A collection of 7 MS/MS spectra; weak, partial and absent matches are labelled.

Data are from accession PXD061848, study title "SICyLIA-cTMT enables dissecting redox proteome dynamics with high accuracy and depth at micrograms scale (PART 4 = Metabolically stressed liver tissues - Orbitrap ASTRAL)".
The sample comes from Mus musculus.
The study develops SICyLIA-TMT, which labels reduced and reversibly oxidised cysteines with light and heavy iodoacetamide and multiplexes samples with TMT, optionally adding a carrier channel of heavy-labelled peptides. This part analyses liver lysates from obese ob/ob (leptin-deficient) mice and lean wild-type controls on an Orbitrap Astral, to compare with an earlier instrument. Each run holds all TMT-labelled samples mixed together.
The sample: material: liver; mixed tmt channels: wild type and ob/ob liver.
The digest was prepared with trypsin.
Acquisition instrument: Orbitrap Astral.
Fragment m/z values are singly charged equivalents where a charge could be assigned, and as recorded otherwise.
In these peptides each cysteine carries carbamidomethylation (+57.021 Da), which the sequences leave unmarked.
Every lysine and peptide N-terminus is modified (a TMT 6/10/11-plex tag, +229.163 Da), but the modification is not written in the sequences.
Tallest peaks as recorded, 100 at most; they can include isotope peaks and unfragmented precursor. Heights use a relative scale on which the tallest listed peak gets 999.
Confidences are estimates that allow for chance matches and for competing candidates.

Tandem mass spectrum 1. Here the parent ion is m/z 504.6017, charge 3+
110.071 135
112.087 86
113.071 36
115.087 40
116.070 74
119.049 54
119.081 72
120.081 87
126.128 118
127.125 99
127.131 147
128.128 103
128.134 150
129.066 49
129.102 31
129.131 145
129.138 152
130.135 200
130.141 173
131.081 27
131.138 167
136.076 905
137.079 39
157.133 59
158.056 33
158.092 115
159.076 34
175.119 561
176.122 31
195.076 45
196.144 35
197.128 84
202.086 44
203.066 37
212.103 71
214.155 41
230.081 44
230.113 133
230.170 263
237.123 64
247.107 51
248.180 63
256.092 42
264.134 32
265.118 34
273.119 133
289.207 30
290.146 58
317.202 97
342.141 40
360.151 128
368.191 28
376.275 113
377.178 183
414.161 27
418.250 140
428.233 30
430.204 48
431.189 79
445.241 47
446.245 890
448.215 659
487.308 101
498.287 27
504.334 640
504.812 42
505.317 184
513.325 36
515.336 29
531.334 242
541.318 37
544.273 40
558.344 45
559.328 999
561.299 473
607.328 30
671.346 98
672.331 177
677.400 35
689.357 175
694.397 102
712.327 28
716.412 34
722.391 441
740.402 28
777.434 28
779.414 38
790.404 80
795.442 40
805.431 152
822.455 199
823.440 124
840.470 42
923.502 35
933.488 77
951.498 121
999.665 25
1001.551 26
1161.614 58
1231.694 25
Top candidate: SELYTQIASDR
Match probability: 0.99
Chemical formula: C62[13C]4H107N16[15N]O23 | Precursor error: +0.2 ppm | Explained intensity: 76% | Bonds covered: 10 of 10
Fragment annotation: 559.33 [b3] | 136.08 [imm. Y] | 446.25 [b2] | 448.22 [y4] | 175.12 [y1] | 561.30 [y5] | 722.39 [b4] | 230.17 [whole tag] | 531.33 [a3] | 130.14 [reporter ion] | 377.18 [y3] | 672.33 [y6-NH3] | 689.36 [y6] | 130.14 [reporter ion] | 131.14 [reporter ion] | 129.14 [reporter ion] | 805.43 [b5-H2O] | 128.13 [reporter ion] | 127.13 [reporter ion] | 129.13 [reporter ion] | 418.25 [a2] | 230.11 [internal TQ] | 273.12 [y2-NH3] | 360.15 [y3-NH3] | 823.44 [b5] | 951.50 [b6] | 126.13 [reporter ion] | 158.09 [y1-NH3] | 128.13 [reporter ion] | 694.40 [a4] | 127.13 [reporter ion] | 671.35 [y6-H2O] | 317.20 [b1] | 112.09 [imm. R-NH3] | 790.40 [y7] | 431.19 [y4-NH3] | 933.49 [b6-H2O] | 212.10 [internal TQ-H2O] | 237.12 [internal YT-CO] | 290.15 [y2] | 247.11 [internal YT-H2O] | 430.20 [y4-H2O] | 795.44 [a5] | 544.27 [y5-NH3] | 137.08 [imm. Y isotope] | 203.07 [internal SD] | 541.32 [b3-H2O] | 923.50 [a6] | 159.08 [internal AS] | 265.12 [internal YT] | 176.12 [y1 isotope] | 428.23 [b2-H2O] | 289.21 [a1] | 131.08 [internal AS-CO]

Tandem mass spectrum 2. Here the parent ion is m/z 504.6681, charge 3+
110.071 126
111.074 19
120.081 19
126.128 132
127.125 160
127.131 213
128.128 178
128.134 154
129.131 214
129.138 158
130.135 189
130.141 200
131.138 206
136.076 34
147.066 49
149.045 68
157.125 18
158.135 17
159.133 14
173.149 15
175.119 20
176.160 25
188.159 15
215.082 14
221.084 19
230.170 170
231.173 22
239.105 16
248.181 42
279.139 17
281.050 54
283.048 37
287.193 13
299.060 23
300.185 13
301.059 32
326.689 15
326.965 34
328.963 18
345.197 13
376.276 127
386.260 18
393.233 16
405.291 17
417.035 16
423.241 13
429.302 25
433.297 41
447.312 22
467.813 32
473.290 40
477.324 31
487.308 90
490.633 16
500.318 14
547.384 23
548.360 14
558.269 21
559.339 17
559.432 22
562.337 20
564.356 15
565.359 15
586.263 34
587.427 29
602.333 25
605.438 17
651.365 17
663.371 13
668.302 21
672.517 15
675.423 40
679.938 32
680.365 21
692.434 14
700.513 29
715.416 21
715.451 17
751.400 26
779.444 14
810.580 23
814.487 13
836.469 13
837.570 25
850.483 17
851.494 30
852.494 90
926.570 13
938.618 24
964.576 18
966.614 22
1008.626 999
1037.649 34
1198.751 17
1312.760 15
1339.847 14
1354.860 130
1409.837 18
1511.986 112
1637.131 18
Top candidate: KIHLGEK
Match probability: 0.55
Lower-ranked matches: KLHEAVK (confidence 0.10)
Fragment annotation for the first candidate: 129.13 [reporter ion] | 127.13 [reporter ion] | 131.14 [reporter ion] | 130.14 [reporter ion] | 130.14 [reporter ion] | 128.13 [reporter ion] | 230.17 [whole tag] | 127.13 [reporter ion] | 129.14 [reporter ion] | 128.13 [reporter ion] | 126.13 [reporter ion] | 376.28 [y1] | 110.07 [imm. H] | 1511.99 [p] | 487.31 [y2-H2O] | 675.42 [y4] | 587.43 [b1] | 700.51 [b2] | 837.57 [b3] | 231.17 [whole tag isotope] | 559.43 [a1] | 562.34 [y3] | 111.07 [imm. H isotope] | 672.52 [a2]

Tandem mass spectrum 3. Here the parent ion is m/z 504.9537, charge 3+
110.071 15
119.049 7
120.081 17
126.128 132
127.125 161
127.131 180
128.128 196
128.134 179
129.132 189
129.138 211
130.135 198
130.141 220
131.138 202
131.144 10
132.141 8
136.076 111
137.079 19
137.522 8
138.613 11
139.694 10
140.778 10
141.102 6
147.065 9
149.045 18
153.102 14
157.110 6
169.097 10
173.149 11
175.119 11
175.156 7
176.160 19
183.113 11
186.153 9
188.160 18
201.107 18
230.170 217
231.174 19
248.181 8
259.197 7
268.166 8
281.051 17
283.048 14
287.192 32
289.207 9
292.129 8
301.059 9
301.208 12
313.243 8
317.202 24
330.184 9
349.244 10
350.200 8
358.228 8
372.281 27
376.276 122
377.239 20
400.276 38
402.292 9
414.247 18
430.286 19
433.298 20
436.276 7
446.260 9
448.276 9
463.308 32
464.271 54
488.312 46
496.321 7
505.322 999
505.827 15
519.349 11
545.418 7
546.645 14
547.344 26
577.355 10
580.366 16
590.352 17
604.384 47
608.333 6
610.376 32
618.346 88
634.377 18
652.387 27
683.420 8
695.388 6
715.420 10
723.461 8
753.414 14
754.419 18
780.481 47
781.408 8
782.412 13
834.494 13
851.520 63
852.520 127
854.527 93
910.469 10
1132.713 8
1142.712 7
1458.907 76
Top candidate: FSPGYQVEK
Match probability: 0.98
Chemical formula: C65[13C]8H111N13[15N]2O19 | Precursor error: +0.2 ppm | Explained intensity: 54% | Bonds covered: 6 of 8
Fragment annotation: 130.14 [reporter ion] | 230.17 [whole tag] | 129.14 [reporter ion] | 131.14 [reporter ion] | 130.14 [reporter ion] | 128.13 [reporter ion] | 129.13 [reporter ion] | 127.13 [reporter ion] | 128.13 [reporter ion] | 127.13 [reporter ion] | 126.13 [reporter ion] | 376.28 [y1] | 136.08 [imm. Y] | 618.35 [b4] | 464.27 [b2] | 604.38 [y3] | 377.24 [b1] | 137.08 [imm. Y isotope] | 231.17 [whole tag isotope] | 120.08 [imm. F] | 590.35 [a4] | 753.41 [a5] | 349.24 [a1] | 131.14 [reporter ion] | 715.42 [y4-NH3] | 446.26 [b2-H2O] | 781.41 [b5] | 132.14 [reporter ion isotope] | 436.28 [a2]

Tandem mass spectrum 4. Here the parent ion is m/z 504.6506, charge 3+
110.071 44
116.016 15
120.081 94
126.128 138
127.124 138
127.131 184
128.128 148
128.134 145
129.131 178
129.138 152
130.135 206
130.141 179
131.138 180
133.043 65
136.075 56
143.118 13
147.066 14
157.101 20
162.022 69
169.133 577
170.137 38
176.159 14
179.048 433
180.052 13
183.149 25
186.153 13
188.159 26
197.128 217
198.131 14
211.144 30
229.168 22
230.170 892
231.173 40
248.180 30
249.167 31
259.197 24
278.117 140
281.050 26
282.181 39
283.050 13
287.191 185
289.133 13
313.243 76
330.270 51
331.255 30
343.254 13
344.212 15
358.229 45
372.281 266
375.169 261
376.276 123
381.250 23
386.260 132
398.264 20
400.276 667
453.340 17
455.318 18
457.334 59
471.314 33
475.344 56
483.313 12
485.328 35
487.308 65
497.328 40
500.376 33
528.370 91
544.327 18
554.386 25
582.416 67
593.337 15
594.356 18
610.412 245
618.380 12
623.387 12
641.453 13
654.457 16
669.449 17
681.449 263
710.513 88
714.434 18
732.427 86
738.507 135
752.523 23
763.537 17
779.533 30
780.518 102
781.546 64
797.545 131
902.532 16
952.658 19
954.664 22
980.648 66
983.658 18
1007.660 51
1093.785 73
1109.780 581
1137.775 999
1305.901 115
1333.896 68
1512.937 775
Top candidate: GLPLAVKPVC
Match probability: 0.99
Chemical formula: C64[13C]8H124N14[15N]2O16S | Precursor error: -0.7 ppm | Explained intensity: 67% | Bonds covered: 9 of 9
Fragment annotation: 1137.78 [b7] | 230.17 [whole tag] | 400.28 [b2] | 1109.78 [a7] | 179.05 [y1] | 372.28 [a2] | 681.45 [b5] | 375.17 [y3] | 610.41 [b4] | 130.14 [reporter ion] | 287.19 [b1] | 127.13 [reporter ion] | 131.14 [reporter ion] | 130.14 [reporter ion] | 129.13 [reporter ion] | 129.14 [reporter ion] | 128.13 [reporter ion] | 128.13 [reporter ion] | 278.12 [y2] | 126.13 [reporter ion] | 127.12 [reporter ion] | 738.51 [internal PLAVK] | 1305.90 [a9] | 780.52 [b6] | 528.37 [internal AVK] | 732.43 [y4] | 1333.90 [b9] | 582.42 [a4] | 133.04 [imm. C(cam)] | 497.33 [b3] | 231.17 [whole tag isotope] | 282.18 [internal PLA] | 554.39 [internal VKP] | 259.20 [a1] | 381.25 [internal PLAV] | 752.52 [a6] | 902.53 [y6] | 641.45 [internal LAVK] | 180.05 [y1 isotope]

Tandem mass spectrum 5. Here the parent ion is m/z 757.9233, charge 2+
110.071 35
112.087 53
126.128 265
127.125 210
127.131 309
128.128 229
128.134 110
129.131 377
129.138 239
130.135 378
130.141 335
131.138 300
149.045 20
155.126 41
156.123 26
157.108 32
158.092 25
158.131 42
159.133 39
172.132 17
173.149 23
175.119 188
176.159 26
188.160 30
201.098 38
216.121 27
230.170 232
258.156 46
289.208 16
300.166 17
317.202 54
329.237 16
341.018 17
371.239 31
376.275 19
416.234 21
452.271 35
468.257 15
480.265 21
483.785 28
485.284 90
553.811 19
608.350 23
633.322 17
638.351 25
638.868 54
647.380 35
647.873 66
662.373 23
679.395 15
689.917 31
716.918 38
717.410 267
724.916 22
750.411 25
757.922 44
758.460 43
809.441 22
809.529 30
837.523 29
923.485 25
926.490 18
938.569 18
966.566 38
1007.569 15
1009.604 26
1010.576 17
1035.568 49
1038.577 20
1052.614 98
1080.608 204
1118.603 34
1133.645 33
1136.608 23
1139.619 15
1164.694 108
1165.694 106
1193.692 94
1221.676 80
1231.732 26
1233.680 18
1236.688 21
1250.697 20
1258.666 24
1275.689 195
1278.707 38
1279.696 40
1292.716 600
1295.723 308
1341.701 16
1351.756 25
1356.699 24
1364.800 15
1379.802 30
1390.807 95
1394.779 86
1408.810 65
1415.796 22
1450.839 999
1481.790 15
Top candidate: SYKENIM(ox)R
Match probability: 0.90
Chemical formula: C60[13C]8H113N15[15N]2O19S | Precursor error: -0.5 ppm | Explained intensity: 50% | Bonds covered: 7 of 7
Fragment annotation: 130.14 [reporter ion] | 129.13 [reporter ion] | 130.14 [reporter ion] | 127.13 [reporter ion] | 131.14 [reporter ion] | 126.13 [reporter ion] | 129.14 [reporter ion] | 230.17 [whole tag] | 128.13 [reporter ion] | 127.13 [reporter ion] | 1080.61 [b5] | 175.12 [y1] | 128.13 [reporter ion] | 1165.69 [a6] | 1052.61 [a5] | 1193.69 [b6] | 485.28 [y4-CH4SO] | 317.20 [b1] | 112.09 [imm. R-NH3] | 258.16 [y2-CH4SO] | 757.92 [p(2+)] | 966.57 [b4] | 452.27 [a2] | 157.11 [y1-H2O] | 371.24 [y3-CH4SO] | 809.53 [a3] | 837.52 [b3] | 483.79 [b4(2+)] | 158.09 [y1-NH3] | 480.27 [b2] | 938.57 [a4] | 289.21 [a1]

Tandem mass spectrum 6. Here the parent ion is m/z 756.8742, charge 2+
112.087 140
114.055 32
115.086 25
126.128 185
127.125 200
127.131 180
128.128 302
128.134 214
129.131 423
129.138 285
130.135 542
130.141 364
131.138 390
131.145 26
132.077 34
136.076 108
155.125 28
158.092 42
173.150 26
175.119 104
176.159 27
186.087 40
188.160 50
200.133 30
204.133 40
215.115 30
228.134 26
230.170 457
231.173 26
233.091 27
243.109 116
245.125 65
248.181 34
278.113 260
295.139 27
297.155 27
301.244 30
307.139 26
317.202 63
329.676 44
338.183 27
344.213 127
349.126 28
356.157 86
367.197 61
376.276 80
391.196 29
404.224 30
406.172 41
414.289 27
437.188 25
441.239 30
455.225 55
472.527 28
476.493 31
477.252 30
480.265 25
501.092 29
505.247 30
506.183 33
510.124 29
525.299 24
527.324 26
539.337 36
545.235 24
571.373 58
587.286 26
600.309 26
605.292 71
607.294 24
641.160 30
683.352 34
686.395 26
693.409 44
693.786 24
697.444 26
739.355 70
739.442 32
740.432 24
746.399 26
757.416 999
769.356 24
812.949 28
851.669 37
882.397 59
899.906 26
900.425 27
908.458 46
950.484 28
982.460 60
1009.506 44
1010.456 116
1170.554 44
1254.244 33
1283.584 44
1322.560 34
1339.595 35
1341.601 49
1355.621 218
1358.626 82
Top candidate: NCTYNQVQTR
Match probability: 0.99
Chemical formula: C59[13C]4H102N19[15N]O21S | Precursor error: -1.0 ppm | Explained intensity: 53% | Bonds covered: 7 of 9
Fragment annotation: 130.14 [reporter ion] | 230.17 [whole tag] | 129.13 [reporter ion] | 131.14 [reporter ion] | 130.14 [reporter ion] | 128.13 [reporter ion] | 129.14 [reporter ion] | 128.13 [reporter ion] | 127.13 [reporter ion] | 126.13 [reporter ion] | 127.13 [reporter ion] | 112.09 [imm. R-NH3] | 344.21 [b1] | 1010.46 [b6] | 136.08 [imm. Y] | 175.12 [y1] | 605.29 [b3] | 982.46 [a6] | 882.40 [b5] | 908.46 [y7] | 1009.51 [y8] | 158.09 [y1-NH3] | 404.22 [y3] | 587.29 [b3-H2O] | 131.15 [reporter ion] | 231.17 [whole tag isotope]

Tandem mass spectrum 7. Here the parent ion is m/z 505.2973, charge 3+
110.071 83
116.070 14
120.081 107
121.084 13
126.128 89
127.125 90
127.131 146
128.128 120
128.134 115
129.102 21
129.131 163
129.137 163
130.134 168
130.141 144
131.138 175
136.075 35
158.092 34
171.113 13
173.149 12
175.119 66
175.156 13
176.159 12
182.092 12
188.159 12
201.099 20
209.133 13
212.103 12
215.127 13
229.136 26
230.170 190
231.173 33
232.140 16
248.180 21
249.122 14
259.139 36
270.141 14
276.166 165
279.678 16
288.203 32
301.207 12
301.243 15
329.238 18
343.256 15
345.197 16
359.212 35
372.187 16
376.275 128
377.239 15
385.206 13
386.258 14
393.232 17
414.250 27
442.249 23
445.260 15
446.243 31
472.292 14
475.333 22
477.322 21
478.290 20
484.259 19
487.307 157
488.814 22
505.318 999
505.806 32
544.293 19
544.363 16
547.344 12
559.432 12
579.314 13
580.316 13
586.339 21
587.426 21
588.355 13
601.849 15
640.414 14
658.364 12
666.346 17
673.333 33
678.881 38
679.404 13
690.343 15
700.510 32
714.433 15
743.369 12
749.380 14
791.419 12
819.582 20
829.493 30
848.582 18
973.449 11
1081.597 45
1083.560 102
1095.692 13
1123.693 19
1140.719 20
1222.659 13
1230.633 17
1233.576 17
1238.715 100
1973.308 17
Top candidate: KLFEFDTR
Match probability: 0.98
Chemical formula: C65[13C]8H114N14[15N]2O18 | Precursor error: -0.4 ppm | Explained intensity: 45% | Bonds covered: 6 of 7
Fragment annotation: 230.17 [whole tag] | 131.14 [reporter ion] | 130.13 [reporter ion] | 276.17 [y2] | 129.14 [reporter ion] | 129.13 [reporter ion] | 127.13 [reporter ion] | 130.14 [reporter ion] | 128.13 [reporter ion] | 128.13 [reporter ion] | 120.08 [imm. F] | 1238.72 [b6] | 127.13 [reporter ion] | 126.13 [reporter ion] | 175.12 [y1] | 259.14 [y2-NH3] | 158.09 [y1-NH3] | 231.17 [whole tag isotope] | 700.51 [b2] | 488.81 [b4(2+)] | 587.43 [b1] | 819.58 [a3] | 1123.69 [b5] | 121.08 [imm. F isotope] | 1095.69 [a5] | 559.43 [a1]